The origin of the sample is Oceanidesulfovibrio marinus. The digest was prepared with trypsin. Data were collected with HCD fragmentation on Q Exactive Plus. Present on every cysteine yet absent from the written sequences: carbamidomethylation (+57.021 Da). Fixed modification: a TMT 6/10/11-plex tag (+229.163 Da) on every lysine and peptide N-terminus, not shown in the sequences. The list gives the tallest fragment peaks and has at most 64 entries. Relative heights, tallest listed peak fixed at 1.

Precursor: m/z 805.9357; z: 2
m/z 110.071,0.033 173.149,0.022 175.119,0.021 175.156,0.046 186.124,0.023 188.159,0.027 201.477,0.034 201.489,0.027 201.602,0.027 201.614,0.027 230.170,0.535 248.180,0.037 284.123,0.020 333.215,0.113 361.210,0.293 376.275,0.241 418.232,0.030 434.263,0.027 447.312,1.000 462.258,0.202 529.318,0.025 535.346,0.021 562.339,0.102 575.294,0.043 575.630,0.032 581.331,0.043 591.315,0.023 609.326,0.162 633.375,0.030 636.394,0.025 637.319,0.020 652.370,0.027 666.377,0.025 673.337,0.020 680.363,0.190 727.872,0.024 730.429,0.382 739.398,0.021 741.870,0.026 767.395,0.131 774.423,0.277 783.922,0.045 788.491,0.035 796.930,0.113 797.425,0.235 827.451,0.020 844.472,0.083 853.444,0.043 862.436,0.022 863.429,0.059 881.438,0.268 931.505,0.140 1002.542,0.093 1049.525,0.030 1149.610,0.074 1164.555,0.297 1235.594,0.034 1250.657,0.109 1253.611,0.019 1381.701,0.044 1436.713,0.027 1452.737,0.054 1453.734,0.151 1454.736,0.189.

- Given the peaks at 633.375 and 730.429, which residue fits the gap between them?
  The gap amounts to 97.054; the matching residue is proline (P) at residue mass 97.053.

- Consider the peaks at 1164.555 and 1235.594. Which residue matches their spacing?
  Subtraction gives 71.039, which matches the residue mass of alanine (A) (71.037).

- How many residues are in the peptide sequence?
  11 amino acid residues.

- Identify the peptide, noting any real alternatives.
  MTFASNPADAK (confident)

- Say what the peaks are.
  {"447.31": "y2", "230.17": "whole tag", "730.43": "y5", "1164.56": "b9", "361.21": "b1", "881.44": "b6", "376.28": "y1", "797.43": "parent-NH3^2", "462.26": "b2", "680.36": "b4", "609.33": "b3", "931.51": "y7", "767.40": "b5", "796.93": "parent-H2O^2", "333.22": "a1", "1250.66": "y10", "562.34": "y3", "1002.54": "y8", "844.47": "y6", "1149.61": "y9", "863.43": "b6-H2O", "853.44": "a6", "581.33": "a3", "1235.59": "b10", "1049.53": "b8", "633.38": "y4", "652.37": "a4", "434.26": "a2", "591.32": "b3-H2O", "739.40": "a5", "284.12": "internal-PAD", "827.45": "y6-NH3"}

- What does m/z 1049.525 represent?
  The peak at m/z 1049.525 is the ion b8, which here means the first 8 residues (MTFASNPA), charge 1+.

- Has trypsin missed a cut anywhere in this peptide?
  No missed cleavages.